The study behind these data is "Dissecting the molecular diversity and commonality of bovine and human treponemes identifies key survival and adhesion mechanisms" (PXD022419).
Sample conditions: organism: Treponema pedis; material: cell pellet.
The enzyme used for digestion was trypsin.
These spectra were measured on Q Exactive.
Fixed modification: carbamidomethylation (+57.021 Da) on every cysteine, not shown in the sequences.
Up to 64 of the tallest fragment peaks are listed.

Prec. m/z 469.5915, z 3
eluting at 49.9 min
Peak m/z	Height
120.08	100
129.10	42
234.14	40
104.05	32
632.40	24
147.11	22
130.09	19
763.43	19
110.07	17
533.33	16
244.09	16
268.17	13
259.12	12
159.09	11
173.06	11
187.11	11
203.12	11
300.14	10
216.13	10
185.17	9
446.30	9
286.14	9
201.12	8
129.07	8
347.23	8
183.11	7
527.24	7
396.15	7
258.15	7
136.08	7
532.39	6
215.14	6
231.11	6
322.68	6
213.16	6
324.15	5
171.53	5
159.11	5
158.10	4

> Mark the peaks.
| m/z | ion |
|---|---|
| 147.11 | y1 |
| 234.14 | y2 |
| 347.23 | y3 |
| 446.30 | y4 |
| 533.33 | y5 |
| 632.40 | y6 |
| 763.43 | y7 |
| 286.14 | b3 |
| 129.10 | y1-H2O |
| 130.09 | y1-NH3 |
| 216.13 | y2-H2O |
| 215.14 | y4-NH3++ |
| 527.24 | b6-H2O |
| 201.12 | a2 |
| 258.15 | a3 |
| 129.07 | int GA |
| 173.06 | int DG |
| 185.17 | int VI-CO |
| 187.11 | int VS |
| 203.12 | int VM-CO |
| 213.16 | int VI |
| 231.11 | int VM |
| 244.09 | int DGA |
| 104.05 | imm(M) |

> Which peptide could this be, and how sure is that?
LDGASTVMVSVISK
Confidence: 0.99
Could also be: none

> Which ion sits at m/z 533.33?
The ion at m/z 533.33 is y5, corresponding to the last 5 residues (SVISK), charge 1+.

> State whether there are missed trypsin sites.
No, none.

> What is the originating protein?
Nucleoside transporter/FeoB GTPase Gate domain-containing protein (TPE_2781, S6A2C5, Treponema pedis), residues 34 to 47.